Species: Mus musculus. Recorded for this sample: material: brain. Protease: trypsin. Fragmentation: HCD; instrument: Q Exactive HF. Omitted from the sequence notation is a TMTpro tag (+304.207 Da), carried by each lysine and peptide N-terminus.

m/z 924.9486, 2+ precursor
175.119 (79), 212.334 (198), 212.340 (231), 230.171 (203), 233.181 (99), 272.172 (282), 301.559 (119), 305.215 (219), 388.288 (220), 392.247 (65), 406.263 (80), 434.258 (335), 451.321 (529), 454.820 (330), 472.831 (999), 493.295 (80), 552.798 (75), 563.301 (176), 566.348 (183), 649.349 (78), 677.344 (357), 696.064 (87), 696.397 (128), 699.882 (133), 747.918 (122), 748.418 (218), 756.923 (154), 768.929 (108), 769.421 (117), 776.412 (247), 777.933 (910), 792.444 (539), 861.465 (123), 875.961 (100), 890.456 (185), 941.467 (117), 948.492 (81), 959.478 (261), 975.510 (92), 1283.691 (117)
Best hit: EENVNS(+79.97)PEDK (high, 99%)
Chemical formula: C62[13C]14H124N15[15N]4O31P
Explained intensity: 42%
Bond coverage: 8 of 9
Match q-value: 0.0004
Protein's organism: Mus musculus
Neutral mass: 1847.883 Da
Stretches of unproven order: P7-E8
Peak assignments: 305.215 cleaved tag; 406.263 a1; 434.258 b1; 451.321 y1; 563.301 b2; 566.348 y2; 649.349 a3; 677.344 b3; 748.418 a4; 776.412 b4; 792.444 y4; 861.465 y5-H3PO4; 875.961 precursor-H3PO4++; 890.456 b5; 959.478 b6-H3PO4; 975.510 y6-H3PO4